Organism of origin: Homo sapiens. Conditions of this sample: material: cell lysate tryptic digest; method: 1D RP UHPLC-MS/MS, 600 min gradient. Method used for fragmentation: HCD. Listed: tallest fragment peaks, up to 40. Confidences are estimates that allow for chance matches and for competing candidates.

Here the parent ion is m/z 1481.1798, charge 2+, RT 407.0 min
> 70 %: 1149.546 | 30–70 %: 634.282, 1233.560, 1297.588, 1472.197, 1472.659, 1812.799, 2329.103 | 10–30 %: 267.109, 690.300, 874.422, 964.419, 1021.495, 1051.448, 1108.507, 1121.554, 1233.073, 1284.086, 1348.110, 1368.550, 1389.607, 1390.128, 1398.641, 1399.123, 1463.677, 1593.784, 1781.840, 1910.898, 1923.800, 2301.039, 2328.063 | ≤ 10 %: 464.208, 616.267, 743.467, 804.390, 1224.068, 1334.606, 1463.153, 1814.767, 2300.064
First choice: FRC[Carbamidomethyl]PEALFQPSFLGMESC[Carbamidomethyl]GIHETTF
Confidence: confident
Alternative assignments: none
PTMs: carbamidomethylation on C3 and carbamidomethylation on C18
Theoretical neutral mass: 2960.3296 Da
Precursor mass error: +5.2 ppm
Share of listed intensity explained: 79%
Cleavages seen: 15 of 24
Explained peaks: y5 (634.28) | y7 (804.39) | y8 (964.42) | y9 (1051.45) | y12 (1368.55) | y16 (1812.80) | b3 (464.21) | b5 (690.30) | b7 (874.42) | b8 (1021.50) | b9 (1149.55) | b13 (1593.78) | b15 (1781.84) | b16 (1910.90) | b20 (2328.06) | b21++ (1233.07) | b22++ (1297.59) | b23++ (1348.11) | b24++ (1398.64) | y5-H2O (616.27) | y17-NH3 (1923.80) | y24-NH3++ (1399.12) | b12-NH3 (1463.68) | b21-H2O++ (1224.07) | b24-H2O++ (1389.61) | b24-NH3++ (1390.13) | a9 (1121.55) | a20 (2300.06) | precursor-NH3++ (1472.66) | int HE (267.11)